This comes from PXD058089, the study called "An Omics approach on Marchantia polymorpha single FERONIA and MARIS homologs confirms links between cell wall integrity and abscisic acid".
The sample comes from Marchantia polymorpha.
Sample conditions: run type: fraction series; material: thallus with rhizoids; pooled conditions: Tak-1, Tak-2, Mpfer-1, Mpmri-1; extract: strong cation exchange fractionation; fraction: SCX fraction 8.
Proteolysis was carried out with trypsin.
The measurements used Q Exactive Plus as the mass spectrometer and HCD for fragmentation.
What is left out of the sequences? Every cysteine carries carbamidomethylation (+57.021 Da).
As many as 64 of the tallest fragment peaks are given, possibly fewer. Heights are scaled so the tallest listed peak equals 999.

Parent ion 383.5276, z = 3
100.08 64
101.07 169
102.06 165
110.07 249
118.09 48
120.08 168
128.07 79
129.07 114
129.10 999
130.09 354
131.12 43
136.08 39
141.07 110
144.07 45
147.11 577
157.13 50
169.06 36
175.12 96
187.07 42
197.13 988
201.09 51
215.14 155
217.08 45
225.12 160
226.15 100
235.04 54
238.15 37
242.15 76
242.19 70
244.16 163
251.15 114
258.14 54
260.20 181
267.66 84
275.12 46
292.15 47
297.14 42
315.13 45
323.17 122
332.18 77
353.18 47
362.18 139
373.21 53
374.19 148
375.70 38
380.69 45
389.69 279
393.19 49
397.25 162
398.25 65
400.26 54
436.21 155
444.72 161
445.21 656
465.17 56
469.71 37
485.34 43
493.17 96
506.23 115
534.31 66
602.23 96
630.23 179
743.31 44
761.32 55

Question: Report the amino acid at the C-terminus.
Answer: Lysine [K].

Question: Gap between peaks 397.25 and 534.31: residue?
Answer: The peaks are 137.06 apart, matching histidine (H) with residue mass 137.06.

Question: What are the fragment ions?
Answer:
147.11,y(1)
260.20,y(2)
397.25,y(3)
534.31,y(4)
267.66,y(4) 2+
332.18,y(5) 2+
389.69,y(6) 2+
129.10,y(1)-H2O
130.09,y(1)-NH3
242.19,y(2)-H2O
323.17,y(5)-H2O 2+
380.69,y(6)-H2O 2+
444.72,y(7)-H2O 2+
445.21,y(7)-NH3 2+
225.12,b(2)-H2O
353.18,b(3)-H2O
102.06,a(1)
215.14,a(2)
101.07,immonium Q
110.07,immonium H

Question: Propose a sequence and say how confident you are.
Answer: ELQDEHHLK - very strong